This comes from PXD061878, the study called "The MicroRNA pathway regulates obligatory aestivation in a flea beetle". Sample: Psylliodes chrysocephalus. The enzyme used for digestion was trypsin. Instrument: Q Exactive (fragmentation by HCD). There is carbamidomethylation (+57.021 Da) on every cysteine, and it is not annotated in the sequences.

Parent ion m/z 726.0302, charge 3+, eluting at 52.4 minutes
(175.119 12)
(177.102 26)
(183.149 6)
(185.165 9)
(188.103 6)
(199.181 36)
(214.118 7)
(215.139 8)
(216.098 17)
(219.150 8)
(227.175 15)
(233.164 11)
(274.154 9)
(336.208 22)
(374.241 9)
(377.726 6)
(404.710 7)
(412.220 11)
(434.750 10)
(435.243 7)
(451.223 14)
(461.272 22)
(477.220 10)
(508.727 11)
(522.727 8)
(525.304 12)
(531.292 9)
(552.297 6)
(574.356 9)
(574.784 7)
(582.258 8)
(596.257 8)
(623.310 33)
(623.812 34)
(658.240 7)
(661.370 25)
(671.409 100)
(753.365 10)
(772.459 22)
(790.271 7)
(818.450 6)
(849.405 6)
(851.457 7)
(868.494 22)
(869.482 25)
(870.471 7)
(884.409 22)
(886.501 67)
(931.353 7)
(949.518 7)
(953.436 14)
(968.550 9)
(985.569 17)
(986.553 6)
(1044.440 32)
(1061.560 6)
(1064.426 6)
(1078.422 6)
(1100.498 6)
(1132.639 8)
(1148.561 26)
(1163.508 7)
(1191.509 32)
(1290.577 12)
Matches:
1. IIGMHSNMCFVNTPLSNIK	99%
Molecular formula: C94H154N26O27S3 | Calculated mass: 2175.0639 Da | Precursor error: +2.2 ppm | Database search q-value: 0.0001 | Protein's organism: Psylliodes chrysocephalus | Neutral mass: 2175.069 Da
Fragment ions: 374.241 y3 | 461.272 y4 | 574.356 y5 | 671.409 y6 | 336.208 y6^2 | 772.459 y7 | 886.501 y8 | 985.569 y9 | 1132.639 y10 | 227.175 b2 | 552.297 b5 | 753.365 b7 | 884.409 b8 | 1044.440 b9 | 522.727 b9^2 | 1191.509 b10 | 596.257 b10^2 | 1290.577 b11 | 377.726 y7-H2O^2 | 868.494 y8-H2O | 869.482 y8-NH3 | 434.750 y8-H2O^2 | 435.243 y8-NH3^2 | 968.550 y9-NH3 | 849.405 b15-H2O^2 | 199.181 a2 | 188.103 NT-CO internal | 214.118 VN internal | 216.098 NT internal | 412.220 VNTP internal | 525.304 PLSNI internal